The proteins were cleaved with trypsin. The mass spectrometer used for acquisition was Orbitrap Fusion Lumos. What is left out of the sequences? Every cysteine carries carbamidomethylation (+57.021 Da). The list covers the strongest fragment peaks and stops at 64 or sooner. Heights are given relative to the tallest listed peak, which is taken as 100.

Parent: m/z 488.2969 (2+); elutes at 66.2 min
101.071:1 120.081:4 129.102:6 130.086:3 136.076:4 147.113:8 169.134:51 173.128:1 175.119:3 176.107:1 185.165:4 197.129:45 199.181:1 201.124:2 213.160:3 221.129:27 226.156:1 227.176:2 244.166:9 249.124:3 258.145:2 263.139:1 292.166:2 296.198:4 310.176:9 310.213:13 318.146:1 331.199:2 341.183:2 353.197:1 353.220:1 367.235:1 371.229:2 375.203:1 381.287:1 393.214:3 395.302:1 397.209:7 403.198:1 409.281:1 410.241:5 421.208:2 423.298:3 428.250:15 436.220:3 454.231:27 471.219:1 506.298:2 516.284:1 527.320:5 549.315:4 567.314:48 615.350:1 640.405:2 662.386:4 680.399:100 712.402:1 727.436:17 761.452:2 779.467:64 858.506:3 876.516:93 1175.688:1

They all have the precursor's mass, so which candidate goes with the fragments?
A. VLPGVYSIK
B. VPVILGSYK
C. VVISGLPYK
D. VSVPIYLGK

B fits best.

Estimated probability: 99%
Identified fragments: [(129.102, "y1-H2O"), (130.086, "y1-NH3"), (136.076, "imm(Y)"), (147.113, "y1"), (169.134, "a2"), (185.165, "internal VI-CO"), (197.129, "b2"), (199.181, "internal IL-CO"), (213.160, "internal VI"), (227.176, "internal IL"), (258.145, "internal LGS"), (292.166, "y2-H2O"), (296.198, "b3"), (310.176, "y2"), (310.213, "internal PVI"), (371.229, "internal ILGS"), (381.287, "a4"), (397.209, "y3"), (409.281, "b4"), (421.208, "internal LGSY"), (423.298, "internal PVIL"), (436.220, "y4-H2O"), (454.231, "y4"), (567.314, "y5"), (662.386, "y6-H2O"), (680.399, "y6"), (761.452, "y7-H2O"), (779.467, "y7"), (858.506, "y8-H2O"), (876.516, "y8")]